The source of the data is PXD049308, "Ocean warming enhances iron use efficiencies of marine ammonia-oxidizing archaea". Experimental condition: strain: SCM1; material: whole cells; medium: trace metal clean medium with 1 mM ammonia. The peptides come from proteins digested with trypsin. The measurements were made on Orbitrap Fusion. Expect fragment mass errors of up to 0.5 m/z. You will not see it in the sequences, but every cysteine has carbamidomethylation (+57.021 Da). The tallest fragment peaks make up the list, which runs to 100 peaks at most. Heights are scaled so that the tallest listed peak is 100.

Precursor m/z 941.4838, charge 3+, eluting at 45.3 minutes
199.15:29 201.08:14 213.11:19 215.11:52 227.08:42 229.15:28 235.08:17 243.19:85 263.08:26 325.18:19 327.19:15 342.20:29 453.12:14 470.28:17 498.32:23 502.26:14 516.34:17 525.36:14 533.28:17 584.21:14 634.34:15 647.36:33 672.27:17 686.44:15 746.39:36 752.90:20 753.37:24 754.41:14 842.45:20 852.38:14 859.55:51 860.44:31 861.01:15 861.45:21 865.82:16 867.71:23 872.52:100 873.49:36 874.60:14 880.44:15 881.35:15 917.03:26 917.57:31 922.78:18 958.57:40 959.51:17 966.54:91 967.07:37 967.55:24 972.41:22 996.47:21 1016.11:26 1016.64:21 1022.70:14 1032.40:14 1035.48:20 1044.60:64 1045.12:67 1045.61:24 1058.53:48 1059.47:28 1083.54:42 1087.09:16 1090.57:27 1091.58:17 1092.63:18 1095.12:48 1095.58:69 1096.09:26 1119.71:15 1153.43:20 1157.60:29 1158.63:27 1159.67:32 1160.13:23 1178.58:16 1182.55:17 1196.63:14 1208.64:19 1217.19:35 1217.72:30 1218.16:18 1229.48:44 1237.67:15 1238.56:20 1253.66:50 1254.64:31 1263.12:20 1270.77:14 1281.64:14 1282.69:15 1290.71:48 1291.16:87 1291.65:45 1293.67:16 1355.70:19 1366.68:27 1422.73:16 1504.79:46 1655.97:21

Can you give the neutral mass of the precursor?
From (m/z − 1.00728) × 3 we get 2821.430 Da.

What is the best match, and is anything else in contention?
IEFDETGVVLNTPHIVWPGGQMQVR (99%)

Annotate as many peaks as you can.
215.11 (a2) | 243.19 (b2) | 516.34 (y4-NH3) | 533.28 (y4) | 634.34 (b5) | 753.37 (y13++) | 872.52 (y8) | 873.49 (y8 isotope) | 917.03 (y16++) | 966.54 (y17++) | 972.41 (b9-H2O) | 1044.60 (y19++) | 1058.53 (y9) | 1059.47 (y9 isotope) | 1095.58 (y20++) | 1157.60 (y10) | 1158.63 (y10 isotope) | 1159.67 (y21++) | 1217.19 (y22++) | 1270.77 (y11) | 1290.71 (y23++) | 1504.79 (y13)

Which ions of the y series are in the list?
y4, y8, y9, y10, y11, y13, y16, y17, y19, y20, y21, y22 and y23.